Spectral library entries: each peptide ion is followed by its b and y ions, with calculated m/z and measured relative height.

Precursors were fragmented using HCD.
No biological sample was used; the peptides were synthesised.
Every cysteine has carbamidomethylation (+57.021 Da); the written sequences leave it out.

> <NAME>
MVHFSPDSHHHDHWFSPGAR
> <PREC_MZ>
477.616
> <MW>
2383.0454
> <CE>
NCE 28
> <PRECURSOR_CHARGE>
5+
      M/Z      Int.       Ion
 175.1190       170        y1
 200.6188       320     y4^2+
 231.1162        20        b2
 244.1348        20     y5^2+
 246.1561        30        y2
 303.1775       380        y3
 350.1678        30     b6^2+
 368.1751       250        b3
 400.2303       999        y4
 479.2381        70     y8^2+
 487.2623       549        y5
 515.2435        30        b4
 522.2215       150    b13^3+
 524.2397       120    y13^3+
 562.5820        60    y14^3+
 584.2479       120    b14^3+
 594.9330       240    y15^3+
 602.2755       110        b5
 605.2811       100    y10^2+
 623.9437        80    y16^3+
 634.3307       370        y6
 672.9664        30    y17^3+
 673.8105        90    y11^2+
 714.2991       100    b12^2+
 782.8286       160    b13^2+
 814.3552        30        b7
 820.4100       100        y7

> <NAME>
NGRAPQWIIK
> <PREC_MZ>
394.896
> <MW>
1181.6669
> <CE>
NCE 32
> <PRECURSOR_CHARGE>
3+
      M/Z      Int.       Ion
 147.1128       889        y1
 164.5900        20     b3^2+
 172.0717        10        b2
 187.1441        50     y3^2+
 200.1086        40     b4^2+
 248.6350        50     b5^2+
 260.1969       999        y2
 280.1837        20     y4^2+
 328.1728       120        b3
 373.2809       450        y3
 392.7394        20     y6^2+
 399.2099       180        b4
 405.7039        20     b7^2+
 496.2627       150        b5
 506.3085        10     y8^2+
 534.8193       150     y9^2+
 559.3602       490        y4
 624.3212       170        b6
 687.4188        20        y5

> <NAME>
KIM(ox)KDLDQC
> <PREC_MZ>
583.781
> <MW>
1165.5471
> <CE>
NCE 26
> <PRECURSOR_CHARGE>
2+
      M/Z      Int.       Ion
 179.0485       999        y1
 242.1863       190        b2
 307.1071       320        y2
 389.2217       170        b3
 430.7310       240     b7^2+
 494.7602       370     b8^2+
 517.3167       140        b4
 860.4546       699        b7
 925.3754       360        y7
 988.5132       579        b8
1038.4595       230        y8

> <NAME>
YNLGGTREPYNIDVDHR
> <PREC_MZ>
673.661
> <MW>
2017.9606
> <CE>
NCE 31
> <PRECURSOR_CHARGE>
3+
      M/Z      Int.       Ion
 175.1190       160        y1
 278.1135       719        b2
 312.1779       789        y2
 377.6957        20     y6^2+
 391.1976        60        b3
 427.2048        60        y3
 494.7460        20     b9^2+
 526.2732       200        y4
 576.2776        20    b10^2+
 633.2991        20    b11^2+
 641.3002       290        y5
 707.3471        20    y11^2+
 754.3842       100        y6
 757.8710        40    y12^2+
 786.3817       180    y13^2+
 814.8924       999    y14^2+
 868.4272       100        y7
 871.4344       689    y15^2+
 891.4319        50        b8
 928.4559       260    y16^2+
 988.4847        80        b9
1128.5432        40        y9
1151.5480        20       b10
1265.5909        50       b11

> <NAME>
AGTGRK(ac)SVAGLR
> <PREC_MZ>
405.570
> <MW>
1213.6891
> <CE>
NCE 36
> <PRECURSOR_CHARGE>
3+
      M/Z      Int.       Ion
 129.0659       120        b2
 175.1190       500        y1
 208.6344        10     y4^2+
 288.2030        60        y2
 345.2245       380        y3
 416.2616       999        y4
 464.7880        30     y8^2+
 493.2987       380     y9^2+
 515.3300       200        y5
 543.8226       270    y10^2+
 572.3333       539    y11^2+
 602.3621       260        y6
 700.3737        70        b7
 772.4676       160        y7
 799.4421        50        b8